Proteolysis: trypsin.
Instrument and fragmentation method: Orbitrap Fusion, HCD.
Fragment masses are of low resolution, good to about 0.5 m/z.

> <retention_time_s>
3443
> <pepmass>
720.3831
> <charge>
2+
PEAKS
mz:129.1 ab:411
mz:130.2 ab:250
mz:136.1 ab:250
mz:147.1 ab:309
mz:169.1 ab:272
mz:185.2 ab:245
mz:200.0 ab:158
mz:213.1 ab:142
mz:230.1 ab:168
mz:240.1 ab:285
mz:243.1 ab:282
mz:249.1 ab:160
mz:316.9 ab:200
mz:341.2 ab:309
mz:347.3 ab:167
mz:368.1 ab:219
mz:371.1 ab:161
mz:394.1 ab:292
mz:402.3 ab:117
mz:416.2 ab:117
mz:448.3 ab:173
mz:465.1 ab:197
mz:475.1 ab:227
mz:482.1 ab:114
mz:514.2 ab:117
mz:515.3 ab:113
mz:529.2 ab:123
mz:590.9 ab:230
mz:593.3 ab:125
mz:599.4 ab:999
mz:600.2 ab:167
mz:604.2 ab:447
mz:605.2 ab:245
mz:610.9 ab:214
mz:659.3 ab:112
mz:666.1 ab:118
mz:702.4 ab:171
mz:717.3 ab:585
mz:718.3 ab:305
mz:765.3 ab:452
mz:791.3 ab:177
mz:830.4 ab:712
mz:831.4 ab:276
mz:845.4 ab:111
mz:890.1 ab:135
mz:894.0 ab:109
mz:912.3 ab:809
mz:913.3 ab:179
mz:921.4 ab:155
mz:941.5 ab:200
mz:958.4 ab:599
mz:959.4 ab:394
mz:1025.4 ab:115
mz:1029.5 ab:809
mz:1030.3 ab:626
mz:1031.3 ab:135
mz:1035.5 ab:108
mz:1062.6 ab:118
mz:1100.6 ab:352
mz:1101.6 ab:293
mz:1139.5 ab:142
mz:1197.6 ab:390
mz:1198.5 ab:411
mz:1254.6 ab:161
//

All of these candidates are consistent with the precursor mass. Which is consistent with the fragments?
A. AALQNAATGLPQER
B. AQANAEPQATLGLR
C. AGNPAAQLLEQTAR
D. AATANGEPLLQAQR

Candidate C. The matched b and y ions number 1 for A, 1 for B, 15 for C and 0 for D.

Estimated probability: 99%
Peak identities: 129.1 b2, 243.1 b3, 347.3 y3, 394.1 b5-NH3, 465.1 b6-NH3, 475.1 y4, 482.1 b6, 593.3 b7-NH3, 599.4 y11^2, 604.2 y5, 717.3 y6, 718.3 y6 M+1, 830.4 y7, 831.4 y7 M+1, 941.5 y8-NH3, 958.4 y8, 959.4 y8 M+1, 1029.5 y9, 1030.3 y9 M+1, 1100.6 y10, 1101.6 y10 M+1, 1197.6 y11